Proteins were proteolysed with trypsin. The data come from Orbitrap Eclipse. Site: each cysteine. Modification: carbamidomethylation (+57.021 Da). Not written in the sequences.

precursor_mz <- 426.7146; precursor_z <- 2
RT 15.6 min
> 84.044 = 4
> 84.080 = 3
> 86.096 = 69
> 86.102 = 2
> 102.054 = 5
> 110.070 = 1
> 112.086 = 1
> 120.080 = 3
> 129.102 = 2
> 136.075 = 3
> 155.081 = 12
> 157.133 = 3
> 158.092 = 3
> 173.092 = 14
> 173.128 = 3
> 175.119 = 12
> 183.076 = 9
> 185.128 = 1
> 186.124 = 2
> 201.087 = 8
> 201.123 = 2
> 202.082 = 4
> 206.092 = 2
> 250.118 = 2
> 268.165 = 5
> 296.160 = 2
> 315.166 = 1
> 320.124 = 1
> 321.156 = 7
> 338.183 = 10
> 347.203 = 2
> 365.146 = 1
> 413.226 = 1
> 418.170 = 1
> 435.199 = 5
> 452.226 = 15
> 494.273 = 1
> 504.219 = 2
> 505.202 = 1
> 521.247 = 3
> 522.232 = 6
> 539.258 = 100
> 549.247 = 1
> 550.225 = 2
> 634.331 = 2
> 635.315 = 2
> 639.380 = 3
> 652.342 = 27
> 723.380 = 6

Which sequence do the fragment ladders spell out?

The precursor at m/z 426.7146, charge 2+, has a neutral mass of 851.415 Da.

Beginning at water plus a proton (19.018), read the y ions from the C-terminus:
y1 175.119: +156.101 = R
y2 338.183: +163.064 = Y
y3 452.226: +114.043 = N
y4 539.258: +87.032 = S
y5 652.342: +113.084 = L/I
y6 723.380: +71.038 = A
What is left from the last y ion to MH+: 129.04 = E

The matched sequence, EAISNYR, has a theoretical mass of 851.414 Da. The masses do not tell L from I, so that choice is not read from the ladders.

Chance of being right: 0.99
Annotation:
mz,ion
175.119,y1
338.183,y2
452.226,y3
539.258,y4
652.342,y5
723.380,y6
201.087,b2
158.092,y1-NH3
321.156,y2-NH3
435.199,y3-NH3
521.247,y4-H2O
522.232,y4-NH3
634.331,y5-H2O
635.315,y5-NH3
183.076,b2-H2O
296.160,b3-H2O
102.054,a1
173.092,a2
157.133,internal AI-CO
173.128,internal IS-CO
185.128,internal AI
201.123,internal IS
202.082,internal SN
315.166,internal ISN
365.146,internal SNY
84.044,immonium E-H2O
86.096,immonium L/I
112.086,immonium R-NH3
136.075,immonium Y